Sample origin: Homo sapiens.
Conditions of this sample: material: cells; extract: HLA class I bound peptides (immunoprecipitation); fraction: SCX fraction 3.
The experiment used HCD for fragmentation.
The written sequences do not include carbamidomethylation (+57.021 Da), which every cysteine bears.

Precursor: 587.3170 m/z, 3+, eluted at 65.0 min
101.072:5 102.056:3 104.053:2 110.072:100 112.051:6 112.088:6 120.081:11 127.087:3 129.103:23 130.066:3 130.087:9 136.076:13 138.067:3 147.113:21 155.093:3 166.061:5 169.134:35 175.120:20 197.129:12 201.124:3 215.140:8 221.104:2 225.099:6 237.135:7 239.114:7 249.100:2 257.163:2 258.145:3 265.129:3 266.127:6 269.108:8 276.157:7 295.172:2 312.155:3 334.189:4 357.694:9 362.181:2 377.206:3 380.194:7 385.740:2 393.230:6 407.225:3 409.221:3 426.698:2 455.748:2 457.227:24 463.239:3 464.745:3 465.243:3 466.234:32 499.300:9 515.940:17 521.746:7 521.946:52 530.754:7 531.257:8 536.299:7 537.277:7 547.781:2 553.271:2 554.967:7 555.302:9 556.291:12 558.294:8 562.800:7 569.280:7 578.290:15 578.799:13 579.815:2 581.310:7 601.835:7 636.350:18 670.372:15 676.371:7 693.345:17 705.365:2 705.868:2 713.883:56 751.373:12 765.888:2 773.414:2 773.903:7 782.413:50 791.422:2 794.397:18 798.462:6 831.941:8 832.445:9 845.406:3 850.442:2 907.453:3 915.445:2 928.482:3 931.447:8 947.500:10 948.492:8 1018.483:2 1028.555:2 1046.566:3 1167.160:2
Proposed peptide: PVHSHRVPVDVAYQR (confidence 0.99)
Precursor mass error: +0.8 ppm; Matched intensity: 58%; Bonds covered: 13 of 14; Measured neutral mass: 1758.929 Da
Peak identities: y1 +R at 175.120 | y3 +YQ at 466.234 | y4 +A at 537.277 | y5 +V at 636.350 | y6 +D at 751.373 | y7 +V at 850.442 | y8 +P at 947.500 | y9 +V at 1046.566 | y10²⁺ +R at 601.835 | y11²⁺ +H at 670.372 | y12²⁺ +S at 713.883 | y13²⁺ +H at 782.413 | y13³⁺ at 521.946 | y14²⁺ +V at 831.941 | y14³⁺ at 554.967 | b2 +PV at 197.129 | b3 +H at 334.189 | b6²⁺ +SHR at 357.694 | b7²⁺ +V at 407.225 | b8²⁺ +P at 455.748 | b10²⁺ +VD at 562.800 | y7-H2O at 832.445 | y8-H2O²⁺ at 465.243 | y9-H2O at 1028.555 | y12-NH3²⁺ at 705.365 | y13-H2O²⁺ at 773.414 | y13-NH3²⁺ at 773.903 | a2 at 169.134 | precursor-H2O³⁺ at 581.310 | int HS at 225.099 | int VH at 237.135 | int PVD at 312.155 | imm. Q at 101.072 | imm. H at 110.072 | imm. R-NH3 at 112.088 | imm. Y at 136.076 | y14³⁺+i at 555.302 | y12-NH3²⁺+i at 705.868